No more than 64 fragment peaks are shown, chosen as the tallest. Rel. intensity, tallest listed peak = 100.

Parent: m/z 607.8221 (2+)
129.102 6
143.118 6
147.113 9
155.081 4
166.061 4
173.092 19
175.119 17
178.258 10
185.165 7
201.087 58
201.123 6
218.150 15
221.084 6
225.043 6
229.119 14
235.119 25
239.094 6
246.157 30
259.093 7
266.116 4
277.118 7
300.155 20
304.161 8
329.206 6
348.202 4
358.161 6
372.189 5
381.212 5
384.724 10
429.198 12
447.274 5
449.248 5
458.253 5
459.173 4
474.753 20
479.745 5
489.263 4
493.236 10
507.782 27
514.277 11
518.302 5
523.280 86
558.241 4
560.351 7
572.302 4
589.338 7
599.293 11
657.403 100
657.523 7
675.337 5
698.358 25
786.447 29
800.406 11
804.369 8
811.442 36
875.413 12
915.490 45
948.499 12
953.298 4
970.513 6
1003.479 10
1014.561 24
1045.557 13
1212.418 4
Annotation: 175.119 (y1) | 560.351 (y5) | 657.403 (y6) | 329.206 (y6++) | 786.447 (y7) | 915.490 (y8) | 458.253 (y8++) | 1014.561 (y9) | 507.782 (y9++) | 572.302 (y10++) | 201.087 (b2) | 300.155 (b3) | 429.198 (b4) | 558.241 (b5) | 384.724 (y7-H2O++) | 449.248 (y8-H2O++) | 173.092 (a2) | 155.081 (internal PG) | 201.123 (internal SL) | 229.119 (internal EV) | 259.093 (internal EE) | 358.161 (internal EVE)
Proposed peptides: {"AEVEEPGSLKR": 0.99}
Modified residues: none
Molecular formula: C51H87N15O19
Theoretical neutral mass: 1213.6303 Da
Error: -0.5 ppm
Intensity explained: 47%
Cleavages seen: 7 of 10
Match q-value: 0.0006

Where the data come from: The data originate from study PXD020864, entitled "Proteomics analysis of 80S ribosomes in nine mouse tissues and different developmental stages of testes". organism=Mus musculus. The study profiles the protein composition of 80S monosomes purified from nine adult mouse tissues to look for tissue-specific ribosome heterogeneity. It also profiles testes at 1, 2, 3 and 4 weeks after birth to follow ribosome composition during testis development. The protease used was trypsin. Fragmentation: HCD; instrument: Orbitrap Fusion Lumos.